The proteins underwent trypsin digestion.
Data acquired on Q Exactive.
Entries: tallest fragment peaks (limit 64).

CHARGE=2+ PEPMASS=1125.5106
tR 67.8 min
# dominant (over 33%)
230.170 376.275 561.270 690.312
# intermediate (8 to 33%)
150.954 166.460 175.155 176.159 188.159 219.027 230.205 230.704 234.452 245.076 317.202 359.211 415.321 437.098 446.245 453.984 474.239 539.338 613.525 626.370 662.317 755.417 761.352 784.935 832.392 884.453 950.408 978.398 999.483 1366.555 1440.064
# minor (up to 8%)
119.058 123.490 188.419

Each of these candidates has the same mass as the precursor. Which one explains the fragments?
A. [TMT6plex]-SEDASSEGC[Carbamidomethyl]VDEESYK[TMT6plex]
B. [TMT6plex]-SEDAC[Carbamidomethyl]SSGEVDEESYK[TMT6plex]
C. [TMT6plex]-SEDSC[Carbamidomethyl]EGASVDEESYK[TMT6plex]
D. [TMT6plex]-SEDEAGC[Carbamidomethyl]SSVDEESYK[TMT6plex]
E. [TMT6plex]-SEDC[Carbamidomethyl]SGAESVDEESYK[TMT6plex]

Final answer: D, [TMT6plex]-SEDEAGC[Carbamidomethyl]SSVDEESYK[TMT6plex]. Matching the b and y ions to the spectrum gives 10 for A, 10 for B, 10 for C, 13 for D and 10 for E.

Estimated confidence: high
Matched peaks:
* 230.170 = cleaved tag
* 561.270 = b3
* 376.275 = y1
* 690.312 = b4
* 626.370 = y3
* 662.317 = a4
* 761.352 = b5
* 317.202 = b1
* 999.483 = y6
* 539.338 = y2
* 884.453 = y5
* 1366.555 = b11
* 446.245 = b2
* 950.408 = a7
* 978.398 = b7
* 755.417 = y4
* 245.076 = int. ED